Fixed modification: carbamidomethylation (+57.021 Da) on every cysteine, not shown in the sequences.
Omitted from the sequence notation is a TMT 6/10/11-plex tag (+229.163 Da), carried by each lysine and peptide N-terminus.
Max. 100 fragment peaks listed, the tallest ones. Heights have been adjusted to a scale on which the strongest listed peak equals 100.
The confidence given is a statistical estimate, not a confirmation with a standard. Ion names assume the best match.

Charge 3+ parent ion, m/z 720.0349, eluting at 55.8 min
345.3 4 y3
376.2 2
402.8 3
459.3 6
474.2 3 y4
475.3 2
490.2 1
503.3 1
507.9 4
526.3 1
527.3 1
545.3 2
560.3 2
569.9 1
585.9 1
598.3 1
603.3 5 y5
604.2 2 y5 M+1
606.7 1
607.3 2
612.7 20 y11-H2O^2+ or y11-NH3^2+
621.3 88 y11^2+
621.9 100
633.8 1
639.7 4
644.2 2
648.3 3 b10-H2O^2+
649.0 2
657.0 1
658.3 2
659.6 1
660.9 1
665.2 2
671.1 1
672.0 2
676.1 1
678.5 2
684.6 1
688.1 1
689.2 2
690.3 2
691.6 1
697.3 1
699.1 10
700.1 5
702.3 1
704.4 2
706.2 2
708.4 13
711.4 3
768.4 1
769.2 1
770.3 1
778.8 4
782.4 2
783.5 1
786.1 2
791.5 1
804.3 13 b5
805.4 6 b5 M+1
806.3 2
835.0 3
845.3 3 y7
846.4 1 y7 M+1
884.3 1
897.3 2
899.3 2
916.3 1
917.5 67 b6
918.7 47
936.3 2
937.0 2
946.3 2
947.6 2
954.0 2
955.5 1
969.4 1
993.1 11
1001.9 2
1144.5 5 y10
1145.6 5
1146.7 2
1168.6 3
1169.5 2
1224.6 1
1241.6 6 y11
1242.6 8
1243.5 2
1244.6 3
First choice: CLGEDLPPTTELEEGLR 0.99
Chemical formula: C89[13C]4H153N22[15N]O33S | Explained intensity: 41% | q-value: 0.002 | From protein: Ras GTPase-activating-like protein IQGAP1 (IQGAP1, P46940) | Residues: 57-73 | Measured neutral mass: 2157.083 Da | Stretches of unproven order: C1-D5, P8-T10, E11-L12, G15-R17

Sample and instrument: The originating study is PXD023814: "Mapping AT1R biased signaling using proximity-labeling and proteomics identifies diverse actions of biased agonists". Species sampled: Homo sapiens. The sample: material: cells (streptavidin-enriched proximity-labeled proteins); genotype: doxycycline-inducible AT1R-APEX overexpression; extract: biotin-streptavidin enrichment; method: TMT multiplexed labeling, Orbitrap. Digestion enzyme: trypsin. Precursors were fragmented using CID. Fragments were measured at unit resolution, so match them within 0.5 m/z.